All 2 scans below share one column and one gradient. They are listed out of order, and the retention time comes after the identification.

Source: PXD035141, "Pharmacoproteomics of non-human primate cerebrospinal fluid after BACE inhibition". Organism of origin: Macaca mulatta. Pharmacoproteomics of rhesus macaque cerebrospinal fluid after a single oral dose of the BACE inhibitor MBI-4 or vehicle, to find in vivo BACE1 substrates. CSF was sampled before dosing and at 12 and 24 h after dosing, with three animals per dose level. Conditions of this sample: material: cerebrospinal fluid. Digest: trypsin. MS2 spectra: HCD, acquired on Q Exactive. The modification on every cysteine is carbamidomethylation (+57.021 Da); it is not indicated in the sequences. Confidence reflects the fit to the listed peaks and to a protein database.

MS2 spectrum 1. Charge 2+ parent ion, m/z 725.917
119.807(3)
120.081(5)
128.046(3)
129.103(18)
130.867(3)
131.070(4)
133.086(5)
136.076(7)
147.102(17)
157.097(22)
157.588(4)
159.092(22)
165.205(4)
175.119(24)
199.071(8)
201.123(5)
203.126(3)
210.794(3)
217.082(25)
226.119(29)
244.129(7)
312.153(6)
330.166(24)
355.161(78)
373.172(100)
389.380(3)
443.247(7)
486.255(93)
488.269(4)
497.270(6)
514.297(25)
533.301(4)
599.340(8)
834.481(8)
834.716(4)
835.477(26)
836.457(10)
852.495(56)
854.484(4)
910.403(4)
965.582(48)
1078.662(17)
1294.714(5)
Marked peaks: y1 (175.119), y4 (514.297), y7 (852.495), y8 (965.582), y9 (1078.662), b1 (157.097), b2 (244.129), b3 (373.172), b4 (486.255), b5 (599.340), y4-NH3 (497.270), y7-H2O (834.481), b2-H2O (226.119), b3-H2O (355.161), a1 (129.103), int. SE-H2O (199.071), int. SE (217.082), int. SEL-H2O (312.153), int. SEL (330.166), int. SELI (443.247)
Candidate: (carb)-LSELIQPLPLER (90%)
RT: 209.3 min

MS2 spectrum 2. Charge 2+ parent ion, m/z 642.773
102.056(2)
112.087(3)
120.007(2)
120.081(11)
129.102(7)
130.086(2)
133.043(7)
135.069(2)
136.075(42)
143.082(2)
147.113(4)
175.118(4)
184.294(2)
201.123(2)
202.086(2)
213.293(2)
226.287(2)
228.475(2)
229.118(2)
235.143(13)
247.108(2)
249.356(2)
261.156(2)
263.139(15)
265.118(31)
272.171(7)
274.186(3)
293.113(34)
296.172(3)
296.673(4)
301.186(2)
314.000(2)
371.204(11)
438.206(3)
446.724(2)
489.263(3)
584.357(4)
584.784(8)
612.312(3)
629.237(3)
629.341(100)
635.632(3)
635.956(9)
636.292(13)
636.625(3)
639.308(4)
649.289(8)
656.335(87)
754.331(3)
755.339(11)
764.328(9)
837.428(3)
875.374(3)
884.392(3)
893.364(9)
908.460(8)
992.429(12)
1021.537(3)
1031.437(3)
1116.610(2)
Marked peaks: y1 (147.113), y2 (261.156), y4 (489.263), y5 (649.289), y6 (764.328), y7 (893.364), y8 (992.429), b2 (293.113), y1-H2O (129.102), y1-NH3 (130.086), a2 (265.118), immonium E (102.056), immonium C(cam) (133.043), immonium Y (136.075)
Candidate: YEVEN(deam)CLDNK (99%)
RT: 53.6 min